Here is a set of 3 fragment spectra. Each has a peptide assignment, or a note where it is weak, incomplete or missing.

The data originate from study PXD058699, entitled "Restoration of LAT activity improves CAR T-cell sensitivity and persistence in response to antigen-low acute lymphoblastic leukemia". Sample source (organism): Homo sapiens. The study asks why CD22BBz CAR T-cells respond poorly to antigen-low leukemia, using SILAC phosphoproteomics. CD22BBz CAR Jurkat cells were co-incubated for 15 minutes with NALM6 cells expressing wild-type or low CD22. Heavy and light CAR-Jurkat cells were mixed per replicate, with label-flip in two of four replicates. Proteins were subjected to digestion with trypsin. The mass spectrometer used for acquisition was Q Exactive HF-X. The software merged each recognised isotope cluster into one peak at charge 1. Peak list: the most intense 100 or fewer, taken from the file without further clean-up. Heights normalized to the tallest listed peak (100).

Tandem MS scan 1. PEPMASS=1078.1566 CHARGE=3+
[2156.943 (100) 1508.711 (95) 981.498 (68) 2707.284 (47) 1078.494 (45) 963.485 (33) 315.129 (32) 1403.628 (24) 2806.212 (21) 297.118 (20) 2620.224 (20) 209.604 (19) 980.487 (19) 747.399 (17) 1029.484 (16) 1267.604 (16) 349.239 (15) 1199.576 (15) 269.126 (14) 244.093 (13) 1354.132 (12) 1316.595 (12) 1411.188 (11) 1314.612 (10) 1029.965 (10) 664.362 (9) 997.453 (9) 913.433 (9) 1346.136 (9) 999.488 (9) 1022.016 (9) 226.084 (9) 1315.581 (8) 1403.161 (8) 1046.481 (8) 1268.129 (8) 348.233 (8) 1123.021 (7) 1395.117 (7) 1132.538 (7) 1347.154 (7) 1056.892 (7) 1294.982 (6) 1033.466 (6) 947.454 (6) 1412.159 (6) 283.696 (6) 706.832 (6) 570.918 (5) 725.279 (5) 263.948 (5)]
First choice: ENALSS[+79.9663]GTLQEEQRTPPPGQDTQQFHEK
Confidence: 40%
Runners-up: ENALSSGT[+79.9663]LQEEQRTPPPGQDTQQFHEK (15%); ENALSSGTLQEEQRT[+79.9663]PPPGQDTQQFHEK (15%); ENALS[+79.9663]SGTLQEEQRTPPPGQDTQQFHEK (15%)
The fragments leave the site open.
What each peak is (first sequence): 226.084 -> b2-H2O+; 244.093 -> b2+; 297.118 -> b3-H2O+; 315.129 -> b3+; 947.454 -> y16++; 1267.604 -> y22-NH3++; 1314.612 -> y11+; 1354.132 -> y24-H3PO4++; 1508.711 -> y13+; 2620.224 -> y23-H3PO4+; 2707.284 -> y24-H3PO4+

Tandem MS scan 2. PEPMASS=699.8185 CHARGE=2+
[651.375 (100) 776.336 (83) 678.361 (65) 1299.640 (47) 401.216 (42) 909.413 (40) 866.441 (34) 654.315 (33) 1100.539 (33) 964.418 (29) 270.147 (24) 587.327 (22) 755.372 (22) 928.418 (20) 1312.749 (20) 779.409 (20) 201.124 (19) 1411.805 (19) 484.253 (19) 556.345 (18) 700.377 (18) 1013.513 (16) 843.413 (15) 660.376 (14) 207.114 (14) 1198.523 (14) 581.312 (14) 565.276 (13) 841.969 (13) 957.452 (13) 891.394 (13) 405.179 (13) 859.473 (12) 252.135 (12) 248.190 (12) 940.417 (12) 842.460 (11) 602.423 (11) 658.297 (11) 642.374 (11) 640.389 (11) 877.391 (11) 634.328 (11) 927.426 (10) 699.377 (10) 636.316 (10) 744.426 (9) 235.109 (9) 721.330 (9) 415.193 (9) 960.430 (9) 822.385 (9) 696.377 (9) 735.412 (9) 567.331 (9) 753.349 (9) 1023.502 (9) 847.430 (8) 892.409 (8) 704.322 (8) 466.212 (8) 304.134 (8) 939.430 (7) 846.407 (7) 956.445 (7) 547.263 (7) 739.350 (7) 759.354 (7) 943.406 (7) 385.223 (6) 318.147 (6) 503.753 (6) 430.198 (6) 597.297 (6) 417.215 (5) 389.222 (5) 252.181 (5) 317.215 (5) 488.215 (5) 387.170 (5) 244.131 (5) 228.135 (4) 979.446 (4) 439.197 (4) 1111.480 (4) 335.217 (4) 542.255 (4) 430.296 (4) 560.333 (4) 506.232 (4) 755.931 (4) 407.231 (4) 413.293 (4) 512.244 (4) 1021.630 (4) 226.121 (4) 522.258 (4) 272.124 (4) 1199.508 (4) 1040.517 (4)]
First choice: VTSFSTPPT[+79.9663]PER
Confidence: 99%
Runners-up: -
Elemental formula: C58H92N15O23P | Monoisotopic mass: 1397.6228 Da | Intensity explained: 32% | Backbone bonds with an ion: 6 of 11
What each peak is: 201.124 -> b2+; 270.147 -> b3-H2O+; 401.216 -> y3+; 417.215 -> b4-H2O+; 439.197 -> y7++; 484.253 -> y4-H3PO4+; 522.258 -> b5+; 581.312 -> y5-H3PO4+; 678.361 -> y6-H3PO4+; 776.336 -> y6+; 779.409 -> y7-H3PO4+; 866.441 -> y8-H3PO4+; 877.391 -> y7+; 964.418 -> y8+; 1013.513 -> y9-H3PO4+; 1100.539 -> y10-H3PO4+; 1111.480 -> y9+; 1198.523 -> y10+

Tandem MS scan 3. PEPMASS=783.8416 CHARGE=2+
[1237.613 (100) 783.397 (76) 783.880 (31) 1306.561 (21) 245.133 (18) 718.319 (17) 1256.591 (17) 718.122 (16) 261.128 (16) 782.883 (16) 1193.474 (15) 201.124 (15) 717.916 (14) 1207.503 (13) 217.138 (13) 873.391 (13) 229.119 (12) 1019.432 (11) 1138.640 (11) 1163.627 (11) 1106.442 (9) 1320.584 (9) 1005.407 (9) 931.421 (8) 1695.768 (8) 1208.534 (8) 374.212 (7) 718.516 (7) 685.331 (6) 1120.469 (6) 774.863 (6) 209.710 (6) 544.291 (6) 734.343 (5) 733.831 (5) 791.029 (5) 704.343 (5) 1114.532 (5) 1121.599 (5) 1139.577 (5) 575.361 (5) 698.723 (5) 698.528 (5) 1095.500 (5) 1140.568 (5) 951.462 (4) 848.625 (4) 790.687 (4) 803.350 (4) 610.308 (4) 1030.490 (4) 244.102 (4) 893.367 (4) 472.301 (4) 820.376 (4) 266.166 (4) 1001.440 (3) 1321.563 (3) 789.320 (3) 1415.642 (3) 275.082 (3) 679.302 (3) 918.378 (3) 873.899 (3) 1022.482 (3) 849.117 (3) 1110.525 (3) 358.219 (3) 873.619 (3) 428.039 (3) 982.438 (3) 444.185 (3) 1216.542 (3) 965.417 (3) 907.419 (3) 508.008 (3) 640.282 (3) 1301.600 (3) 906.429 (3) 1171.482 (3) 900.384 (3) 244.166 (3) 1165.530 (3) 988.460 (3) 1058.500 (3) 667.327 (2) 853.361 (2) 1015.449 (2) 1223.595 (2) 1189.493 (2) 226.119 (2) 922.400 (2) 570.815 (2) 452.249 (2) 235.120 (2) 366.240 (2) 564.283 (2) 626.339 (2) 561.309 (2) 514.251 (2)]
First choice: LM[+15.9949]LSTSEYSQS[+79.9663]PK
Confidence: 95%
Runners-up: -
Elemental formula: C63H104N15O27PS | Monoisotopic mass: 1565.6684 Da | Intensity explained: 11% | Backbone bonds with an ion: 5 of 12
What each peak is: 244.166 -> y2+; 261.128 -> b2+; 374.212 -> b3+; 789.320 -> y6+; 907.419 -> y8-H3PO4+; 1095.500 -> y10-H3PO4+; 1106.442 -> y9+; 1193.474 -> y10+; 1306.561 -> y11+